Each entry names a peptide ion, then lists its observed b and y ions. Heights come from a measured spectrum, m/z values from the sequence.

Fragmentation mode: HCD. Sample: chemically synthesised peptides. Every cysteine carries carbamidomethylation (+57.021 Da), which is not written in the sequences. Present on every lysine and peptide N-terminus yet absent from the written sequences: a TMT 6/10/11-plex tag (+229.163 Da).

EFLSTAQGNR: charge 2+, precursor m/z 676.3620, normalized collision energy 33
  175.119 (rel. int. 59) y1+
  273.143 (rel. int. 2) y5++
  289.162 (rel. int. 5) y2+
  346.183 (rel. int. 14) y3+
  359.213 (rel. int. 100) b1+
  474.242 (rel. int. 7) y4+
  506.281 (rel. int. 45) b2+
  545.279 (rel. int. 10) y5+
  619.365 (rel. int. 33) b3+
  646.327 (rel. int. 11) y6+
  706.397 (rel. int. 18) b4+
  733.359 (rel. int. 26) y7+
  807.445 (rel. int. 14) b5+
  846.443 (rel. int. 15) y8+
  878.482 (rel. int. 15) b6+
  993.511 (rel. int. 29) y9+
  1006.541 (rel. int. 11) b7+
  1063.562 (rel. int. 5) b8+
  1177.605 (rel. int. 8) b9+

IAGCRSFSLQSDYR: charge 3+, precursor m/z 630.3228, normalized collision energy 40
  175.119 (rel. int. 22) y1+
  338.182 (rel. int. 100) y2+
  343.254 (rel. int. 9) b1+
  394.226 (rel. int. 4) b5++
  414.291 (rel. int. 7) b2+
  437.742 (rel. int. 2) b6++
  453.209 (rel. int. 1) y3+
  471.313 (rel. int. 6) b3+
  511.276 (rel. int. 1) b7++
  540.241 (rel. int. 3) y4+
  554.792 (rel. int. 7) b8++
  611.334 (rel. int. 5) b9++
  631.344 (rel. int. 4) b4+
  668.300 (rel. int. 5) y5+
  675.364 (rel. int. 6) b10++
  718.880 (rel. int. 2) b11++
  773.857 (rel. int. 2) y13++
  776.393 (rel. int. 21) b12++
  781.384 (rel. int. 4) y6+
  857.925 (rel. int. 2) b13++
  868.416 (rel. int. 9) y7+
  1015.484 (rel. int. 4) y8+
  1102.516 (rel. int. 7) y9+

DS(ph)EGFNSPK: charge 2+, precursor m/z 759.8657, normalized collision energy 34
  345.197 (rel. int. 60) b1+
  376.276 (rel. int. 31) y1+
  473.328 (rel. int. 100) y2+
  512.195 (rel. int. 10) b2+
  560.361 (rel. int. 31) y3+
  641.238 (rel. int. 5) b3+
  674.403 (rel. int. 24) y4+
  698.260 (rel. int. 5) b4+
  821.472 (rel. int. 9) y5+
  845.328 (rel. int. 6) b5+
  878.493 (rel. int. 26) y6+
  959.371 (rel. int. 7) b6+
  1007.536 (rel. int. 18) y7+
  1046.403 (rel. int. 4) b7+

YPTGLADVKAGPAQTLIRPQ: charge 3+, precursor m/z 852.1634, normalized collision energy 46
  147.076 (rel. int. 10) y1+
  244.129 (rel. int. 48) y2+
  393.234 (rel. int. 100) b1+
  400.230 (rel. int. 13) y3+
  428.256 (rel. int. 2) y7++
  490.286 (rel. int. 5) b2+
  513.314 (rel. int. 7) y4+
  576.330 (rel. int. 2) y11++
  591.334 (rel. int. 7) b3+
  626.398 (rel. int. 6) y5+
  648.355 (rel. int. 18) b4+
  702.419 (rel. int. 6) b9++
  727.446 (rel. int. 5) y6+
  737.937 (rel. int. 3) b10++
  754.959 (rel. int. 1) y12++
  761.440 (rel. int. 8) b5+
  766.448 (rel. int. 6) b11++
  804.493 (rel. int. 5) y13++
  832.477 (rel. int. 3) b6+
  850.493 (rel. int. 2) b13++
  855.505 (rel. int. 5) y7+
  926.542 (rel. int. 2) y8+
  947.504 (rel. int. 16) b7+
  1023.595 (rel. int. 9) y9+
  1046.572 (rel. int. 3) b8+
  1080.616 (rel. int. 14) y10+
  1081.628 (rel. int. 7) y19++
  1151.653 (rel. int. 15) y11+
  1508.911 (rel. int. 3) y12+

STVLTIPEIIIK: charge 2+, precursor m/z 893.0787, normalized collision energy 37
  317.202 (rel. int. 16) b1+
  376.276 (rel. int. 57) y1+
  418.250 (rel. int. 33) b2+
  471.315 (rel. int. 2) y6++
  489.360 (rel. int. 37) y2+
  517.318 (rel. int. 53) b3+
  602.444 (rel. int. 27) y3+
  630.402 (rel. int. 54) b4+
  715.528 (rel. int. 14) y4+
  731.450 (rel. int. 87) b5+
  844.534 (rel. int. 48) b6+
  941.623 (rel. int. 100) y6+
  1054.707 (rel. int. 11) y7+
  1070.630 (rel. int. 8) b8+
  1155.755 (rel. int. 13) y8+
  1183.714 (rel. int. 5) b9+
  1268.839 (rel. int. 8) y9+
  1296.798 (rel. int. 3) b10+
  1367.907 (rel. int. 2) y10+
  1409.882 (rel. int. 1) b11+
  1468.955 (rel. int. 2) y11+

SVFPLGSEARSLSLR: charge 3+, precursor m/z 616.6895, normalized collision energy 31
  175.119 (rel. int. 47) y1+
  288.203 (rel. int. 3) y2+
  317.202 (rel. int. 10) b1+
  366.230 (rel. int. 2) y6++
  375.235 (rel. int. 5) y3+
  401.748 (rel. int. 100) y7++
  416.271 (rel. int. 18) b2+
  466.270 (rel. int. 2) y8++
  488.319 (rel. int. 4) y4+
  538.296 (rel. int. 4) y10++
  563.339 (rel. int. 65) b3+
  575.351 (rel. int. 14) y5+
  637.359 (rel. int. 11) b10++
  643.365 (rel. int. 18) y12++
  680.875 (rel. int. 4) b11++
  716.899 (rel. int. 16) y13++
  737.417 (rel. int. 11) b12++
  766.433 (rel. int. 19) y14++
  773.476 (rel. int. 12) b5+
  780.933 (rel. int. 35) b13++
  830.497 (rel. int. 9) b6+
  837.475 (rel. int. 56) b14++
  917.529 (rel. int. 5) b7+
  1018.564 (rel. int. 4) y9+
  1046.572 (rel. int. 30) b8+

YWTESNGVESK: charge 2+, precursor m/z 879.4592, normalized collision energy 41
  376.276 (rel. int. 40) y1+
  393.234 (rel. int. 100) b1+
  463.308 (rel. int. 43) y2+
  579.313 (rel. int. 35) b2+
  592.350 (rel. int. 26) y3+
  680.361 (rel. int. 20) b3+
  691.419 (rel. int. 5) y4+
  748.440 (rel. int. 17) y5+
  809.403 (rel. int. 21) b4+
  862.483 (rel. int. 7) y6+
  896.435 (rel. int. 10) b5+
  949.515 (rel. int. 10) y7+
  1010.478 (rel. int. 9) b6+
  1067.500 (rel. int. 14) b7+
  1078.558 (rel. int. 3) y8+
  1166.568 (rel. int. 4) b8+
  1179.605 (rel. int. 5) y9+
  1295.611 (rel. int. 2) b9+

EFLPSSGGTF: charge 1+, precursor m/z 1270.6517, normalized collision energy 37
  166.086 (rel. int. 1) y1+
  267.134 (rel. int. 2) y2+
  359.213 (rel. int. 79) b1+
  506.281 (rel. int. 100) b2+
  619.365 (rel. int. 33) b3+
  652.294 (rel. int. 5) y7+
  716.418 (rel. int. 2) b4+
  803.450 (rel. int. 2) b5+

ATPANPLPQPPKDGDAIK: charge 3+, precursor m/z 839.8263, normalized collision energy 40
  301.207 (rel. int. 29) b1+
  376.276 (rel. int. 29) y1+
  402.255 (rel. int. 46) b2+
  489.360 (rel. int. 5) y2+
  560.397 (rel. int. 27) y3+
  570.345 (rel. int. 30) b4+
  602.869 (rel. int. 2) y7++
  651.395 (rel. int. 12) y8++
  684.388 (rel. int. 100) b5+
  699.922 (rel. int. 53) y9++
  732.445 (rel. int. 23) y5+
  763.951 (rel. int. 1) y10++
  781.441 (rel. int. 12) b6+
  812.477 (rel. int. 10) y11++
  847.472 (rel. int. 7) y6+
  893.517 (rel. int. 3) b13++
  894.525 (rel. int. 18) b7+
  917.546 (rel. int. 2) y13++
  979.541 (rel. int. 2) b15++
  991.577 (rel. int. 1) b8+
  1119.636 (rel. int. 5) b9+
  1204.730 (rel. int. 4) y7+
  1301.783 (rel. int. 9) y8+
  1398.836 (rel. int. 21) y9+
  1623.947 (rel. int. 4) y11+